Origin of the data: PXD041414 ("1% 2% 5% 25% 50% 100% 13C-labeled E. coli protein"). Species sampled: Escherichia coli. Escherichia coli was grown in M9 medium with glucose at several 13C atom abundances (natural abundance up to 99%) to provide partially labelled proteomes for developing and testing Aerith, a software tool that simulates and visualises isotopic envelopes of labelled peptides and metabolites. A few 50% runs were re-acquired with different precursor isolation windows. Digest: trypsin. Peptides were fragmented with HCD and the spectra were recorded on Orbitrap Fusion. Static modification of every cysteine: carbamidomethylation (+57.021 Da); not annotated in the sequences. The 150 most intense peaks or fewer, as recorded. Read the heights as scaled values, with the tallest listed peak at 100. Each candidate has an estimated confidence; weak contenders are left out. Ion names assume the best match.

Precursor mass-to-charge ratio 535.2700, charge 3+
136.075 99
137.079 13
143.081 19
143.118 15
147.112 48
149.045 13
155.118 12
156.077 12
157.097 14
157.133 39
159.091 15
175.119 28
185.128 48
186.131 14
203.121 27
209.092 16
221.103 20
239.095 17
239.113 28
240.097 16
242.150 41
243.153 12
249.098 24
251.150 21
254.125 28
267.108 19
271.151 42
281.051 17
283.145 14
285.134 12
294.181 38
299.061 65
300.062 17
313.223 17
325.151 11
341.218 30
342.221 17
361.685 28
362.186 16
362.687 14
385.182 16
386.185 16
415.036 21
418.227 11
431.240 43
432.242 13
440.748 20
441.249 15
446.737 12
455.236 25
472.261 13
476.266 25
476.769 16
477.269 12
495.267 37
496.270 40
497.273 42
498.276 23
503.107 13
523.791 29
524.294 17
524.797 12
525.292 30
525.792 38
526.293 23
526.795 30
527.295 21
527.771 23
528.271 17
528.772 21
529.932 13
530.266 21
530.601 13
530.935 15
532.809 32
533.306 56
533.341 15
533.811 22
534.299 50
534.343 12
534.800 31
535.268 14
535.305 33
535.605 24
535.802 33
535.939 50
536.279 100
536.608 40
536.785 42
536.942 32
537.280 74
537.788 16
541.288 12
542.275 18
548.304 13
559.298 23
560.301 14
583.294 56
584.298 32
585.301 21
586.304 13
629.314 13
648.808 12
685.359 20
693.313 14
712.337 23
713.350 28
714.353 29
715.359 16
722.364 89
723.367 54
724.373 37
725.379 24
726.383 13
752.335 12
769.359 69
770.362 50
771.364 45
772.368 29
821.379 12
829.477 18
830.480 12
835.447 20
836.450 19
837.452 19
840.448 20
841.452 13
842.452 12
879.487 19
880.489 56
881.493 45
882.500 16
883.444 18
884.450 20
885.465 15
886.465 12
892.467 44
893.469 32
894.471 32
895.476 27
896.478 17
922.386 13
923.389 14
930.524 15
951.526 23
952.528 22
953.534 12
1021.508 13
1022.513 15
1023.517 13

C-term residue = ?
Lysine, K.

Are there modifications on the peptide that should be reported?
None.

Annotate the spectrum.
136.075 -> Imm-Y, 137.079 -> Imm-Y iso1, 147.112 -> y1, 254.125 -> b2-NH3, 271.151 -> b2, 283.145 -> b5-H2O^2, 294.181 -> y2, 361.685 -> y5^2, 362.186 -> y5^2 iso1, 362.687 -> y5^2 iso2, 385.182 -> b7^2, 418.227 -> y6^2, 431.240 -> y3, 432.242 -> y3 iso1, 446.737 -> y7^2, 455.236 -> b4, 535.268 -> precursor^3, 535.605 -> precursor^3 iso1, 541.288 -> y4-H2O, 542.275 -> y4-NH3, 559.298 -> y4, 560.301 -> y4 iso1, 583.294 -> b5, 584.298 -> b5 iso1, 585.301 -> b5 iso2, 586.304 -> b5 iso3, 712.337 -> b6, 722.364 -> y5, 723.367 -> y5 iso1, 724.373 -> y5 iso2, 725.379 -> y5 iso3, 752.335 -> b7-NH3, 769.359 -> b7, 770.362 -> b7 iso1, 771.364 -> b7 iso2, 772.368 -> b7 iso3, 835.447 -> y6, 836.450 -> y6 iso1, 837.452 -> y6 iso2, 892.467 -> y7, 893.469 -> y7 iso1, 894.471 -> y7 iso2, 895.476 -> y7 iso3, 1021.508 -> y8, 1022.513 -> y8 iso1, 1023.517 -> y8 iso2

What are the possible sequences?
#1 NRPSQEGLYQHFK, 0.99

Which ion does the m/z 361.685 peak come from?
The peak at m/z 361.685 is assigned to y5^2, which represents the last 5 residues (YQHFK), charge 2+.

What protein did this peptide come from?
4-hydroxy-tetrahydrodipicolinate synthase (dapA, P63944), residues 108 to 120.